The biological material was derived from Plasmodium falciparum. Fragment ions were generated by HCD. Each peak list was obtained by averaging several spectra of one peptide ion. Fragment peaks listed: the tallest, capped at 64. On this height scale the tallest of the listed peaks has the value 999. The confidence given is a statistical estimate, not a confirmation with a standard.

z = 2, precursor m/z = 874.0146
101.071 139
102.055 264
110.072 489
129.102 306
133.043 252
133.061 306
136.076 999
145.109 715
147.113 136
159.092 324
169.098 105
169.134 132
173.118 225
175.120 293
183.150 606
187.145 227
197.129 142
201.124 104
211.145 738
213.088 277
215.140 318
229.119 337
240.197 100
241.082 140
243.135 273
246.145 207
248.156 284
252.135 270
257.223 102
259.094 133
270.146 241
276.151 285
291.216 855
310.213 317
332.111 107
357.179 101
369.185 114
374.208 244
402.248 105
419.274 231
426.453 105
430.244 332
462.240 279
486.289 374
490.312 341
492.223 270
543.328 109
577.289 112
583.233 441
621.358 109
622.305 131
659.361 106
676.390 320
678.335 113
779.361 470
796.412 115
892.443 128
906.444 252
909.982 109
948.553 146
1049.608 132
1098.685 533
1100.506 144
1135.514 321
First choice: (itraq4)-MPLYPIVLWAQK(itraq4)
Match confidence: 0.99
PTMs: an iTRAQ 4-plex tag on the N-terminus and an iTRAQ 4-plex tag on K12; Cleavages seen: 7 of 11; Residues whose order the peaks leave open: P2-L3, P5-L8
Interpreted peaks: [(291.216, "y1"), (419.274, "y2"), (490.312, "y3"), (676.390, "y4"), (1098.685, "y8"), (276.151, "b1"), (486.289, "b3"), (402.248, "y2-NH3"), (659.361, "y4-NH3"), (248.156, "a1"), (310.213, "PIV internal"), (374.208, "PLY internal"), (101.071, "Imm-Q"), (136.076, "Imm-Y"), (159.092, "Imm-W"), (145.109, "whole tag")]